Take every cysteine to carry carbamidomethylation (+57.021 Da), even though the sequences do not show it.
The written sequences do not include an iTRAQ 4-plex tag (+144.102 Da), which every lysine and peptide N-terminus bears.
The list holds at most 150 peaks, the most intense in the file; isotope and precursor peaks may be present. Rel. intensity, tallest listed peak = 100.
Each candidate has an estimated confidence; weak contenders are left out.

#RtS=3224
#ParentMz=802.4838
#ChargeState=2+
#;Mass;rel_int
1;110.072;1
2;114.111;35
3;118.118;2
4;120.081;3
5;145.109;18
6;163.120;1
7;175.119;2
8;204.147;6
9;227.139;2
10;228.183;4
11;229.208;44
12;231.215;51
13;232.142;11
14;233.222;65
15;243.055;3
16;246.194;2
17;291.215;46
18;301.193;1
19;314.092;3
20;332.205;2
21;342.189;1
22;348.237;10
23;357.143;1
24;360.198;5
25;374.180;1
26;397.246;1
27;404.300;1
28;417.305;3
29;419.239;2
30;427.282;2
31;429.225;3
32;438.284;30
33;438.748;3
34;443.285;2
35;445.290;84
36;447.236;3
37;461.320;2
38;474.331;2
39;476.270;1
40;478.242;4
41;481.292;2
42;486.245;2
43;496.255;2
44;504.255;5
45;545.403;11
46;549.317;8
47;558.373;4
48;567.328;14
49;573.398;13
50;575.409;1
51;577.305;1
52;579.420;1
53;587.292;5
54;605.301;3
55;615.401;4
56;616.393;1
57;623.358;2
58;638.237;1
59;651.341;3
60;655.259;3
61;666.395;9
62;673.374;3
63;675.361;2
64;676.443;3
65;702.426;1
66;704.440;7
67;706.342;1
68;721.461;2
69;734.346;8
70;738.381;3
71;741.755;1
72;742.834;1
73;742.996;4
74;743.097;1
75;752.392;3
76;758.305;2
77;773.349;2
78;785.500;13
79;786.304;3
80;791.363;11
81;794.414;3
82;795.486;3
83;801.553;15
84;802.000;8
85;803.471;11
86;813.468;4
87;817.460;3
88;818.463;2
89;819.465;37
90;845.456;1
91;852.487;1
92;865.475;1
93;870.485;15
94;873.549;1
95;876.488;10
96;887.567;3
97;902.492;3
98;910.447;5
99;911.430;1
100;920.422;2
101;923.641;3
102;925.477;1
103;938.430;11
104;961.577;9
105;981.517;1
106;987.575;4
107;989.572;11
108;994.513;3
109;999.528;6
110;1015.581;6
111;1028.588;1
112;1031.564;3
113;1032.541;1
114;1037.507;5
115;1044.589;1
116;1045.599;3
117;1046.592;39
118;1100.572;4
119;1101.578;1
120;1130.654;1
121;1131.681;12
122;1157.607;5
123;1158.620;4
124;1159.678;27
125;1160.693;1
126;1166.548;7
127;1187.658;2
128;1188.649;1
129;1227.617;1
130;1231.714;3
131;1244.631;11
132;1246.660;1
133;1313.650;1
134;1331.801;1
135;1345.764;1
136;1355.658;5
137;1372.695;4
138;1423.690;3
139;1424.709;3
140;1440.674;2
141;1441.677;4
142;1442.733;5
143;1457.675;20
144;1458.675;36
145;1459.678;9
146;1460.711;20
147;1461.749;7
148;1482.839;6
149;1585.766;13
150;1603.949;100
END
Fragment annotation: 291.215 [y1 +K]; 348.237 [y2 +G]; 445.290 [y3 +P]; 558.373 [y4 +L]; 615.401 [y5 +G]; 785.500 [y7 +GL]; 1031.564 [y9 +MD]; 1187.658 [y11 +GV]; 417.305 [b1 +K]; 474.331 [b2 +G]; 573.398 [b3 +V]; 704.440 [b4 +M]; 819.465 [b5 +D]; 876.488 [b6 +G]; 438.748 [b6++]; 989.572 [b7 +L]; 1046.592 [b8 +G]; 1159.678 [b9 +L]; 427.282 [y3-H2O]; 1028.588 [b8-H2O]; 545.403 [a3]; 676.443 [a4]; 961.577 [a7]; 1131.681 [a9]; 1603.949 [parent]; 145.109 [cleaved tag]; 114.111 [tag reporter]
Shortlist:
- KGVMDGLGLPGK (almost certain, 99%)
Mods: only the fixed ones | Elemental formula: C63[13C]9H126N17[15N]3O18S | Calculated mass: 1602.9493 Da | Error: +2.4 ppm | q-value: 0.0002 | Protein match: DNA gyrase subunit B (gyrB, Q5F5Z6) | Location: 398-409 | Observed mass: 1602.953 Da | Residues whose order the peaks leave open: none
Likely co-fragmented peptide: SQSGTEGFVEFK [z=2] - 360.198 [b2]; 438.284 [y2]; 447.236 [b3]; 504.255 [b4]; 567.328 [y3]; 605.301 [b5]; 666.395 [y4]; 734.346 [b6]; 791.363 [b7]; 813.468 [y5]; 870.485 [y6]; 938.430 [b8]; 999.528 [y7]; 1037.507 [b9]; 1100.572 [y8]; 1166.548 [b10]; 1244.631 [y10]; 1372.695 [y11]

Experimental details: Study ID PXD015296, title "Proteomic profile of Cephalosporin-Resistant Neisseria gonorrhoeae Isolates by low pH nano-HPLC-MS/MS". The sample material stems from Neisseria gonorrhoeae. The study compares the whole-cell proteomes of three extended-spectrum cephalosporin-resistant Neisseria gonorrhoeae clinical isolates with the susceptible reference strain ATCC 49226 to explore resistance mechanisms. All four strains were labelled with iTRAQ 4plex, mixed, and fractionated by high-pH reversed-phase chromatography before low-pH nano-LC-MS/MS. The sample: material: cells; medium: GC agar; time: 20 h growth; extract: whole-cell lysate, tryptic peptides; itraq channels: reference strain ATCC 49226 (114) and three cephalosporin-resistant clinical isolates (115, 116, 117). The proteins had been digested by trypsin. Which instrument? Q Exactive.